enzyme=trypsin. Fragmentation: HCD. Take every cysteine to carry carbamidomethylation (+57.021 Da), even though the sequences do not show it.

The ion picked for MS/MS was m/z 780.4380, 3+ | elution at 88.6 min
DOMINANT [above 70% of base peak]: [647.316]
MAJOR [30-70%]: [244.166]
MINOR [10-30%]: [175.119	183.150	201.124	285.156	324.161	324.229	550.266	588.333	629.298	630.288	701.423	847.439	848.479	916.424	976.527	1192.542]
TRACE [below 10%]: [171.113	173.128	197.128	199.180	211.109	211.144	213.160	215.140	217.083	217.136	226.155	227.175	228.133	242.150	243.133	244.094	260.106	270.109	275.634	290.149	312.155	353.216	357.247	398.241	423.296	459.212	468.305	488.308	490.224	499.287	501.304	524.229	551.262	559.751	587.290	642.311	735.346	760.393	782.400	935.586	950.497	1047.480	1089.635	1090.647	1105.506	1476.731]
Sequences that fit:
- LNGLITPILVISEESLPPYDR (almost certain)
PTMs: none; Elemental formula: C107H175N25O33; Calculated mass: 2338.2784 Da; Precursor error: +5.9 ppm; Share of listed intensity explained: 59%; Bond coverage: 12 of 20; Measured neutral mass: 2338.292 Da; Order not fixed by the main ion series: L1-N2, I5-L9, V10-I11, P18-Y19
Assignments: 647.316 (y5+), 175.119 (y1+), 1192.542 (y10+), 847.439 (y7+), 324.161 (y5++), 550.266 (y4+), 285.156 (b3+), 201.124 (IS internal), 324.229 (PIL internal), 630.288 (y5-NH3+), 629.298 (y5-H2O+), 183.150 (PI-CO internal), 217.083 (SE internal), 215.140 (IT internal), 1105.506 (y9+), 398.241 (b4+), 935.586 (b9+), 423.296 (PILV internal), 213.160 (LV internal), 290.149 (y2+), 228.133 (b2+), 459.212 (ISEE internal), 199.180 (LI-CO internal), 173.128 (IS-CO internal), 275.634 (y4++), 760.393 (y6+), 171.113 (GL internal), 227.175 (LI internal), 211.109 (b2-NH3+), 211.144 (PI internal), 197.128 (IT-H2O internal)